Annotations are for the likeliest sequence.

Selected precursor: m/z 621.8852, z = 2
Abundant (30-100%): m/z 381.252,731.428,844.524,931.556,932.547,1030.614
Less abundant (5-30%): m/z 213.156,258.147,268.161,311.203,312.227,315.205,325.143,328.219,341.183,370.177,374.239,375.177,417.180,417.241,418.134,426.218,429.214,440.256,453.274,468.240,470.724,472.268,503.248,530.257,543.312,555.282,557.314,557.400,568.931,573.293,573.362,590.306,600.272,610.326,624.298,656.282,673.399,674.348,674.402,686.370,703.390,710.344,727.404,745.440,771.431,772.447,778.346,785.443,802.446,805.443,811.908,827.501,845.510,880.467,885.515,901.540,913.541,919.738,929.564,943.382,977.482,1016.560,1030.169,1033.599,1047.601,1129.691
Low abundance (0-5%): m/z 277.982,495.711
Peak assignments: 573.36 [y_5], 674.40 [y_6 +T], 731.43 [y_7 +G], 844.52 [y_8 +L], 931.56 [y_9 +S], 1030.61 [y_10 +V], 1129.69 [y_11 +V], 213.16 [b_2 +LV], 312.23 [b_3 +V], 827.50 [y_8-NH3], 913.54 [y_9-H2O], 381.25 [b_4-H2O], 258.15 [int. SLG]
Ranked matches:
#1 LVVSLGTVDVLK - very strong
Modified residues: none; Explained intensity: 40%; From protein: Cytochrome P450 20A1 (CYP20A1, Q6UW02); Protein's organism: Homo sapiens; Neutral mass: 1241.756 Da

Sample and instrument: The sample was prepared from Homo sapiens. The protease here was trypsin. Data were collected on timsTOF Pro. The peak lists were processed by MaxQuant, which moves fragments of known charge to their 1+ m/z.